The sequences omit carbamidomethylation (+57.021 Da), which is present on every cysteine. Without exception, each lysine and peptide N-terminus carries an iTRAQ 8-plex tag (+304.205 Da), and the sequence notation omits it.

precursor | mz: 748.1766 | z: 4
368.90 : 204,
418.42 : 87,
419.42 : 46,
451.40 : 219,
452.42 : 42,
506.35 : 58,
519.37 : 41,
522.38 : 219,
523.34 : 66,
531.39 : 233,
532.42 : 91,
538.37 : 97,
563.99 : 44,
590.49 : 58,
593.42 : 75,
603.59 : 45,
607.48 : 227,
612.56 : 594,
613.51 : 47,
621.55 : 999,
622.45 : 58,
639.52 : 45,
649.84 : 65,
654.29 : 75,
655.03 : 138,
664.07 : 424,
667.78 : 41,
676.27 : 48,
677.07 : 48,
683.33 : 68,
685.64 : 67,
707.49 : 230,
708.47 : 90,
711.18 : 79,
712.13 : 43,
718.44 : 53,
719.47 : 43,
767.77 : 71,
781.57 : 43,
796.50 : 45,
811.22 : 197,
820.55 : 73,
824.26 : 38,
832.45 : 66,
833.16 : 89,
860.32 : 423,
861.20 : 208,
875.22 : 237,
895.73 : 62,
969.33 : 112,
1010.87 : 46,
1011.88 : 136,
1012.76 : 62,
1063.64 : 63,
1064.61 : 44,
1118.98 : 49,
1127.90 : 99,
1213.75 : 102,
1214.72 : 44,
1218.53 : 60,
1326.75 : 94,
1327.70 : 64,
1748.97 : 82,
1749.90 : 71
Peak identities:
mz,ion
451.40,y1 +K
538.37,y2 +S
639.52,y3 +T
368.90,y4 2+ +P
621.55,y9 2+
685.64,y10 2+ +Q
832.45,y12 2+ +FF
418.42,b1 +L
531.39,b2 +L
1213.75,b9
607.48,b9 2+
1326.75,b10 +L
664.07,b10 2+
811.22,b12 2+ +FF
1748.97,b13 +Q
875.22,b13 2+
1127.90,b18 2+
718.44,y4-H2O
820.55,y5-NH3
452.42,y1 M+1
532.42,b2 M+1
1214.72,b9 M+1
1327.70,b10 M+1
1749.90,b13 M+1
Peptide candidates:
1. LLPIDGANDLFFQPPPLTPTSK	firm
Error: -0.4 ppm
Share of listed intensity explained: 50%
Measured neutral mass: 2988.677 Da
Order not fixed by the main ion series: P3-D9, P14-T18

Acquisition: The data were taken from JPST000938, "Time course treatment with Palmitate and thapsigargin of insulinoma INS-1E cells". organism=Rattus rattus. Experimental condition: material: INS-1E insulinoma cells; strain: INS-1E. Proteolytic enzyme: trypsin. Instrument: LTQ Orbitrap Velos, CID. Fragments were measured at unit resolution, so match them within 0.5 m/z.